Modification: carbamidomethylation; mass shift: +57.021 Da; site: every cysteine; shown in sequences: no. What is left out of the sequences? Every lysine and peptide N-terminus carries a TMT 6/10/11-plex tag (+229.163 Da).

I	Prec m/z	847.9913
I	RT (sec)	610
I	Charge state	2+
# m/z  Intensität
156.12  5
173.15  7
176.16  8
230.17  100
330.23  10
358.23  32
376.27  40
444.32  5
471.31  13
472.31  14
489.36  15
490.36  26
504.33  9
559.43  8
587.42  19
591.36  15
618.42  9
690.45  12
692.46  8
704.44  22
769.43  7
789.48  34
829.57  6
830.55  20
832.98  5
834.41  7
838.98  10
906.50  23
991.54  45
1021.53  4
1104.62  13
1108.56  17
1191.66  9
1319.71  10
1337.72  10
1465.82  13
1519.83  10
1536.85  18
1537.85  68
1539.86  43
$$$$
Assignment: KSDSDISQK [near certain]
Modifications: only the fixed ones; Molecular formula: C64[13C]12H130N15[15N]3O24; Share of listed intensity explained: 51%; Observed mass: 1693.968 Da
Ion assignments: 376.27: y1 | 504.33: y2 | 591.36: y3 | 704.44: y4 | 906.50: y6 | 1021.53: y7 | 1108.56: y8 | 587.42: b1 | 789.48: b3 | 991.54: b5 | 1104.62: b6 | 1191.66: b7 | 1319.71: b8 | 559.43: a1 | 838.98: parent-H2O²⁺ | 230.17: cleaved tag

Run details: For digestion, trypsin was used. Fragmented using HCD.